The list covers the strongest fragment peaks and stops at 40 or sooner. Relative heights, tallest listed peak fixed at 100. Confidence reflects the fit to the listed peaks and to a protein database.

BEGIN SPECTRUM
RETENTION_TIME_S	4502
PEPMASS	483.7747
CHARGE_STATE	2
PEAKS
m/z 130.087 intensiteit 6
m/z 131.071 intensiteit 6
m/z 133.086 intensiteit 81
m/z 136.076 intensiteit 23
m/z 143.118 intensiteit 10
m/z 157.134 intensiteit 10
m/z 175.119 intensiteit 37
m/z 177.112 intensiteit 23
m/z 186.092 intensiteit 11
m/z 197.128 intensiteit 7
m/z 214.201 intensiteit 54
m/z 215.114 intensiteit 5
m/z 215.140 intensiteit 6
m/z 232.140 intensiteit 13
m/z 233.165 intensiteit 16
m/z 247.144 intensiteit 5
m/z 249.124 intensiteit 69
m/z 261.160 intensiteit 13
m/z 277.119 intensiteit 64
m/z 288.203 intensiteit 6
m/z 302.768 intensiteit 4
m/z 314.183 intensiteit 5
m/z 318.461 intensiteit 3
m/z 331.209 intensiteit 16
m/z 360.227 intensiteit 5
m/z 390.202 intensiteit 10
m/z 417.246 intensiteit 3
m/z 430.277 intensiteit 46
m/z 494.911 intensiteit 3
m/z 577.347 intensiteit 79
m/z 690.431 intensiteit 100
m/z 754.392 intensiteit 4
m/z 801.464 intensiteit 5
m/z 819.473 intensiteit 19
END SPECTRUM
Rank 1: FELFVVGR (high)
Calculated mass: 965.5335 Da; Mass error: +1.4 ppm; Bonds covered: 7 of 7; Observed mass: 965.535 Da
Explained peaks: 175.119 [y1], 232.140 [y2], 331.209 [y3], 430.277 [y4], 577.347 [y5], 690.431 [y6], 819.473 [y7], 277.119 [b2], 390.202 [b3], 215.114 [y2-17], 314.183 [y3-17], 801.464 [y7-18], 249.124 [a2], 233.165 [int. LF-28], 247.144 [int. FV], 261.160 [int. LF], 360.227 [int. LFV]

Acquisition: Enzyme used for proteolysis: trypsin. What were the spectra measured on? Q Exactive.